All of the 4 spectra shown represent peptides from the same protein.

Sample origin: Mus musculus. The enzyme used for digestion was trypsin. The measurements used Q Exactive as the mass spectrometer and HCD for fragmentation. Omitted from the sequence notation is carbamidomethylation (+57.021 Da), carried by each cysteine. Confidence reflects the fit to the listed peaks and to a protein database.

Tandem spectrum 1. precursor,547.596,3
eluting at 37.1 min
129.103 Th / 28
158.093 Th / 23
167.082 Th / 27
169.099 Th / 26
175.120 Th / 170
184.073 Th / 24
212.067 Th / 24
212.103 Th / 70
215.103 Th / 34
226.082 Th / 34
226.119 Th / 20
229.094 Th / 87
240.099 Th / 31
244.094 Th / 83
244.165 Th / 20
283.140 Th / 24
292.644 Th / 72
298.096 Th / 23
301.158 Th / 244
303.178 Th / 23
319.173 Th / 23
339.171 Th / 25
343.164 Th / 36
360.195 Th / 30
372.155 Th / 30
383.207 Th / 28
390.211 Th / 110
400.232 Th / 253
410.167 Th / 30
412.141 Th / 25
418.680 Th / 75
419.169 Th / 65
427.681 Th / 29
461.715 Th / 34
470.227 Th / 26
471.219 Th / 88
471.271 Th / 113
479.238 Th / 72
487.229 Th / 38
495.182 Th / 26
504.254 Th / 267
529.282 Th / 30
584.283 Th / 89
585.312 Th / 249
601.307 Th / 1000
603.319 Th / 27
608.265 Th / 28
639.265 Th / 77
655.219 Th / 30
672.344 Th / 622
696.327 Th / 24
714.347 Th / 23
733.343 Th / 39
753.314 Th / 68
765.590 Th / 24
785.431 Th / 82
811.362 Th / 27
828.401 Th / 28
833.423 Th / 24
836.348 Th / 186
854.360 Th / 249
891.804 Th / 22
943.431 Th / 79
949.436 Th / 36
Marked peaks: y1-NH3+ 158.093, y1+ 175.120, b2+ 215.103, int NAP 283.140, y2+ 303.178, b3+ 343.164, int DQQ 372.155, y3-NH3+ 383.207, y3+ 400.232, b4+ 471.219, y4+ 471.271, y5+ 585.312, y6+ 714.347, y7-NH3+ 811.362, y7+ 828.401, y8+ 943.431
First choice: VDQQVQDNENAPQR, probability 99%

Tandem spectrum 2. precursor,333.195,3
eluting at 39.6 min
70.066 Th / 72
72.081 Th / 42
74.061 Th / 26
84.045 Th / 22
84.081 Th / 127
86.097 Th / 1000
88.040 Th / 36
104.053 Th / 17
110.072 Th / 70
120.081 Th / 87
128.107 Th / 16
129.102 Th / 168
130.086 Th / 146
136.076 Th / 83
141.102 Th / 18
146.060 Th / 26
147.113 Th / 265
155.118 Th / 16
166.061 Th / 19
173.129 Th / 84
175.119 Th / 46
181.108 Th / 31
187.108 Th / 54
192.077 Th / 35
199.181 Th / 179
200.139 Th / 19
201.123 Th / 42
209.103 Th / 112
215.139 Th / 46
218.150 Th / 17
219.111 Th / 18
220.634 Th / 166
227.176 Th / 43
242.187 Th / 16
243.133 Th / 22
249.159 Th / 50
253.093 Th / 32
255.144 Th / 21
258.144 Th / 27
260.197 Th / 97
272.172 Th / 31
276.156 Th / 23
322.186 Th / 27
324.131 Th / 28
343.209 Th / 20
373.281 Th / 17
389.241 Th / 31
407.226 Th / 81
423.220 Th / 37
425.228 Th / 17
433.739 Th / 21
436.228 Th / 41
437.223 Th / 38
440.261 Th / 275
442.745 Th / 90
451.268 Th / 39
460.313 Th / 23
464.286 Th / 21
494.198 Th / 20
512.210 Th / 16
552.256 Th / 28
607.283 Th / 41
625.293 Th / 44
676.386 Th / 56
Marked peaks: y1++ 74.061, immonium K-NH3 84.081, immonium L/I 86.097, immonium D 88.040, immonium H 110.072, y1-H2O+ 129.102, y1-NH3+ 130.086, y1+ 147.113, int SI-CO 173.129, int AH-CO 181.108, int IL-CO 199.181, int SI 201.123, int AH 209.103, b4++ 219.111, int IL 227.176, y2-H2O+ 242.187, int HD 253.093, y2+ 260.197, b3+ 322.186, int AHD 324.131, y3+ 373.281, y7++ 407.226, y8-H2O++ 433.739, y8++ 442.745, y4+ 460.313, b6-H2O+ 607.283, b6+ 625.293, y6+ 676.386
First choice: LAHDTSILK, probability 99%

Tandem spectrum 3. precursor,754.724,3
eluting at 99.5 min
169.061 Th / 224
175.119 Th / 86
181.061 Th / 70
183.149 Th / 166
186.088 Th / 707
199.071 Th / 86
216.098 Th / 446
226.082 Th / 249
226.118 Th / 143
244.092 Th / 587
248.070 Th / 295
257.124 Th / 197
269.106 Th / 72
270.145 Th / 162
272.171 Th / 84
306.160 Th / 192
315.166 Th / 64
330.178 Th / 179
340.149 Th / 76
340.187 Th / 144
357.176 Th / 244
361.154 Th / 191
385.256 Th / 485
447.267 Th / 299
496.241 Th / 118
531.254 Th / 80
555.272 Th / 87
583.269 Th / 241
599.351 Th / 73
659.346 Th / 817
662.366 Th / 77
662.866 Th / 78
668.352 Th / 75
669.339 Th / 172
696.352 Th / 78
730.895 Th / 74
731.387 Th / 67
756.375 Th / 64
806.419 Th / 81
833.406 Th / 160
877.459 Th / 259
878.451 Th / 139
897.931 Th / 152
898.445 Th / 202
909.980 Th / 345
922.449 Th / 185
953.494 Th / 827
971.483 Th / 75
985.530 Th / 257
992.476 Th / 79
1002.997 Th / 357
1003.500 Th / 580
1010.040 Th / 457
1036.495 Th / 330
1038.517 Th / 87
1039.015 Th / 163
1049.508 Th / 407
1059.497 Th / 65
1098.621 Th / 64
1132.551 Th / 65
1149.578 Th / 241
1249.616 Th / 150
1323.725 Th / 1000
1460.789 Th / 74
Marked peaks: y1+ 175.119, a2+ 216.098, b2-H2O+ 226.082, int PQ 226.118, b2+ 244.092, int MH 269.106, y2+ 272.171, int LSGG 315.166, b3-NH3+ 340.149, b3+ 357.176, y3+ 385.256, y5+ 599.351, y12++ 662.366, y12++ isotope 662.866, y13++ 730.895, y17++ 909.980, y18++ 953.494, y9+ 985.530, y19++ 1010.040, b10+ 1036.495, y10+ 1098.621, y12+ 1323.725, y13+ 1460.789
First choice: NELSGGIMHPQISGEIVDLPR, probability 99%

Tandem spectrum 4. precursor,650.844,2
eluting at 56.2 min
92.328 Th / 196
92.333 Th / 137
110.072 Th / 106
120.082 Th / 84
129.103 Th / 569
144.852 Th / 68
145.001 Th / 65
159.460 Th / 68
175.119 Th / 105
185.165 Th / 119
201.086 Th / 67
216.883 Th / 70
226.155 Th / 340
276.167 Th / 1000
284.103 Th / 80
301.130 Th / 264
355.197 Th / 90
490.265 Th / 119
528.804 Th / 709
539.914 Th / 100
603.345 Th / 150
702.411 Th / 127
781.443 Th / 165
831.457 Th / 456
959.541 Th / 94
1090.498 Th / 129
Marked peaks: y1+ 175.119, int PK 226.155, y2+ 276.167, int PKE 355.197, y4+ 490.265, y9++ 528.804, y5+ 603.345, y6+ 702.411, y7+ 831.457, y8+ 959.541
First choice: EDPKEVLVDTR, probability 99%

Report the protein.
Proliferation marker protein Ki-67 (Mki67, E9PVX6).